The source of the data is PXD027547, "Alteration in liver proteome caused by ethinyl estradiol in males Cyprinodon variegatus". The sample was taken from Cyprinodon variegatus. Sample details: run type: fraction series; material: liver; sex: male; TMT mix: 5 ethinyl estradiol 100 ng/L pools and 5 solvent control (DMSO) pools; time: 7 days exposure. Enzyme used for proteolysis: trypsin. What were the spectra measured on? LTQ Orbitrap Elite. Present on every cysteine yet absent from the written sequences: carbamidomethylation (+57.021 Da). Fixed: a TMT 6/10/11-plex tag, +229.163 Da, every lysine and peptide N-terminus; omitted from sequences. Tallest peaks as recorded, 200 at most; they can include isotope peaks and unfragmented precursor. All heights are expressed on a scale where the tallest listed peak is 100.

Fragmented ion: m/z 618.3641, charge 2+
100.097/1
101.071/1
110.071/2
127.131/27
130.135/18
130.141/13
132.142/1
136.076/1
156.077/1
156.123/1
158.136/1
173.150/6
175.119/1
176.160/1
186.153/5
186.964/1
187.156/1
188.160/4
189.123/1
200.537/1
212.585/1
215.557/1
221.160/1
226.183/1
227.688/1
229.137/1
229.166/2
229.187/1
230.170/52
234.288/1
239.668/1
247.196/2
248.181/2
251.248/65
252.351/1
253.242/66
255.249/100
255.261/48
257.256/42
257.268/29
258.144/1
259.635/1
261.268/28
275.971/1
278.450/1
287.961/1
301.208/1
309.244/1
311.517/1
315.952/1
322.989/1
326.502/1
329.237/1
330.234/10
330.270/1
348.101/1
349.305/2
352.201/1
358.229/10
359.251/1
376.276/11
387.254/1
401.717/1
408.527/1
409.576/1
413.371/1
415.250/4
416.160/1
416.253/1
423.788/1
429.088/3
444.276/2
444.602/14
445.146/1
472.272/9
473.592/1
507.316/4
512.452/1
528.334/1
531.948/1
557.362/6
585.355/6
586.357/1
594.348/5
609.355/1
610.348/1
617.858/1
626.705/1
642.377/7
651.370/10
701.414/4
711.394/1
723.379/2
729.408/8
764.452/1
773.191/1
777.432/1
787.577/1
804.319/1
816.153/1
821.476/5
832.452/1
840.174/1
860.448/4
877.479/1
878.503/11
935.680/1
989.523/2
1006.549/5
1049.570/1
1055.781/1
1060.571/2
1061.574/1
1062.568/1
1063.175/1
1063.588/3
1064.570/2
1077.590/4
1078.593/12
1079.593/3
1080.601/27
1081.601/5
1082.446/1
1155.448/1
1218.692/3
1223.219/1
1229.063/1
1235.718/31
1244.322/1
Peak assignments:
mz,ion
376.276,y1
507.316,y2
594.348,y3
651.370,y4
764.452,y5
821.476,y6
878.503,y7
358.229,b1
415.250,b2
472.272,b3
585.355,b4
642.377,b5
729.408,b6
860.448,b7
359.251,y1-NH3
711.394,b6-H2O
330.234,a1
387.254,a2
444.276,a3
557.362,a4
701.414,a6
832.452,a7
609.355,p-H2O(2+)
1235.718,p
101.071,imm Q
230.170,intact tag
127.131,tag reporter
130.135,tag reporter
130.141,tag reporter
416.253,b2 M+1
586.357,b4 M+1
ID: QGGLGSMK (confidence 99%)
Mods: only the fixed ones
Molecular formula: C47[13C]8H96N12[15N]2O15S
Theoretical neutral mass: 1234.7109 Da
Explained intensity: 33%
Backbone bonds with an ion: 7 of 7
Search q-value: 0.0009
Neutral mass: 1234.714 Da